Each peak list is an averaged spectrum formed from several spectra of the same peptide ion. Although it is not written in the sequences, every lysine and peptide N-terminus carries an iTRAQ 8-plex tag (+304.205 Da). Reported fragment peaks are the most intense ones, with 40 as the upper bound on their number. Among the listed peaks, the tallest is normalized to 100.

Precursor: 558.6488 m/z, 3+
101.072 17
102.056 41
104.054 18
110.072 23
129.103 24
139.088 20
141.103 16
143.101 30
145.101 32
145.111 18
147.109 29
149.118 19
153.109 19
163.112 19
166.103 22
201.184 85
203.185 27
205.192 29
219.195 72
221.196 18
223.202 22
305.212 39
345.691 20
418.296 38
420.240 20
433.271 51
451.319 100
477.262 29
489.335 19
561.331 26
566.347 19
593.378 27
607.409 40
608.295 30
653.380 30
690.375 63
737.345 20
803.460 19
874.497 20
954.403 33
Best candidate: QQEIAFSDK
Certainty: 0.99
Modified residues: only the fixed ones
Chemical formula: C60[13C]14H120N18[15N]2O23
Calculated mass: 1672.9246 Da
Share of listed intensity explained: 34%
Backbone bonds with an ion: 8 of 8
Source protein: Lysine/arginine/ornithine-binding periplasmic protein (argT, P09551)
Protein positions: 100-108
Order not fixed by the main ion series: none
Assigned peaks: 101.072 -> Q immonium; 102.056 -> E immonium; 305.212 -> intact tag; 433.271 -> b1; 451.319 -> y1; 561.331 -> b2; 566.347 -> y2; 653.380 -> y3; 690.375 -> b3; 803.460 -> b4; 874.497 -> b5

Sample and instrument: The sample was sourced from Escherichia coli. Fragmentation = HCD.